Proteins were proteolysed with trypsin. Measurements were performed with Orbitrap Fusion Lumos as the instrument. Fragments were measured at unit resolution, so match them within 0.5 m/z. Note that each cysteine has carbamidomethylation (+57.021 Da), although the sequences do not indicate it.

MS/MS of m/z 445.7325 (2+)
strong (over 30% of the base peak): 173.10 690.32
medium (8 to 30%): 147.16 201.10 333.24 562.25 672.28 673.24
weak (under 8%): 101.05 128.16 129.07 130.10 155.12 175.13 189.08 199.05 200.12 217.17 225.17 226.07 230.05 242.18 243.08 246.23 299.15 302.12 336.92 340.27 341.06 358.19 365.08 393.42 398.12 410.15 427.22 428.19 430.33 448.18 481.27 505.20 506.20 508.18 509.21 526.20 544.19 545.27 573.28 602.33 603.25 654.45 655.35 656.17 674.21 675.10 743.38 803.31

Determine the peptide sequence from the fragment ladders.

Since the precursor at m/z 445.7325 has charge 2+, its neutral mass is 889.450 Da.

y series (read from the C-terminus; start 19.018, water plus a proton):
y1 147.16: +128.14 = K/Q
y2 246.23: +99.07 = V
y3 333.24: +87.01 = S
y4 448.18: +114.94 = D
y5 562.25: +114.07 = N
y6 690.32: +128.07 = K/Q
Between the last y ion and the whole peptide (MH+): 200.14 = a gap, perhaps A + E, or L/I + S, or T + V

Sequence with mass gaps: <200.14>(K/Q)NDSV(K/Q).

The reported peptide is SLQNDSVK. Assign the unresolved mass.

200.14: SL, 200.116 by calculation
The peptide's calculated mass is 889.451 Da.

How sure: 99%
Labelled peaks: y(1) (147.16); y(2) (246.23); y(3) (333.24); y(4) (448.18); y(5) (562.25); y(6) (690.32); b(2) (201.10); y(1)-H2O (129.07); y(5)-H2O (544.19); y(6)-H2O (672.28); y(6)-NH3 (673.24); a(2) (173.10); y(6)-NH3 isotope (674.21)